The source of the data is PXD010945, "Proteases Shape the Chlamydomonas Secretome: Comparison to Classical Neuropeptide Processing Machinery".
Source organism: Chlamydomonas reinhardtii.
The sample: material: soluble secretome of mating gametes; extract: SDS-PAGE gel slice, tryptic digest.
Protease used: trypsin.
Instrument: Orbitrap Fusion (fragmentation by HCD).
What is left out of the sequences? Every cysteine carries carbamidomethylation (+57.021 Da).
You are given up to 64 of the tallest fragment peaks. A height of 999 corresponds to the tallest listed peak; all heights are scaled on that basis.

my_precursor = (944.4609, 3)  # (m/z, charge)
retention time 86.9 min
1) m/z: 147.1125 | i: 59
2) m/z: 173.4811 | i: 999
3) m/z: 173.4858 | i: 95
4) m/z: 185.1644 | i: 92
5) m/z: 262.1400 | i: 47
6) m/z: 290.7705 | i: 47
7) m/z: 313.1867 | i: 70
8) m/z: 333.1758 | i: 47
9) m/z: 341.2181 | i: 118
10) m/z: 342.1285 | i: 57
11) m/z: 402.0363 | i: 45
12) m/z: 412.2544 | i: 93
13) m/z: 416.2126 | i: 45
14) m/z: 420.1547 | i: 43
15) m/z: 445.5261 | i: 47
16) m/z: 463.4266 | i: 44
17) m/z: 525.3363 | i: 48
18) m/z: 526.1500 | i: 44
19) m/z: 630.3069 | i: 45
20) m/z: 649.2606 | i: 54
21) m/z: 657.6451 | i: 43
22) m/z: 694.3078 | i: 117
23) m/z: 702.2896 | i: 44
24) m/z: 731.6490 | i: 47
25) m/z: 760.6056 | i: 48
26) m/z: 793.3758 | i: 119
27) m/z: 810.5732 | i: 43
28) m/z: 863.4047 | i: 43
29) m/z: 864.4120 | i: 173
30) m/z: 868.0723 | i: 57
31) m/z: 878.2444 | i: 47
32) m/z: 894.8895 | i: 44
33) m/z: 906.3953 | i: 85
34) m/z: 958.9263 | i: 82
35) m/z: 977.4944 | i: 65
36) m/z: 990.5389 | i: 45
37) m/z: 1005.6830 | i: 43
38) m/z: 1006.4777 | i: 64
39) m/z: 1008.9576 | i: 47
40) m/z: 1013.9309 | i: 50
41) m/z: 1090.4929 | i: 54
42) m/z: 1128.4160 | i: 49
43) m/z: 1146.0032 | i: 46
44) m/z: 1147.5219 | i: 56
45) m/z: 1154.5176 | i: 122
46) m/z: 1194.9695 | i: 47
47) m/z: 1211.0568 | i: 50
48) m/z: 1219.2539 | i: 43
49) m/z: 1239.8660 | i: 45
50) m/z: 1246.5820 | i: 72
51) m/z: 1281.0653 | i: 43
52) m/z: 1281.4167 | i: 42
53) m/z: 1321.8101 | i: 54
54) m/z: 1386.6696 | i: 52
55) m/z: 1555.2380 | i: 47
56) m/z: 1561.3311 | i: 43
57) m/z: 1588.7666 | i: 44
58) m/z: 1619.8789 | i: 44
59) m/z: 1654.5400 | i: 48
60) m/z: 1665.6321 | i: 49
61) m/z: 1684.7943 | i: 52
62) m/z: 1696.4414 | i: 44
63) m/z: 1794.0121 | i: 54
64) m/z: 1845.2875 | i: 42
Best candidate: VLQAIQYVQSNPDEVCPAGW(diox)KPGDK (0.35)
Observed mass: 2830.361 Da
Ions assigned:
- 147.1125: y1
- 185.1644: a2
- 262.1400: y2
- 341.2181: b3
- 412.2544: b4
- 416.2126: y4
- 525.3363: b5
- 894.8895: y16(2+)
- 958.9263: y17(2+)
- 1147.5219: y10
- 1246.5820: y11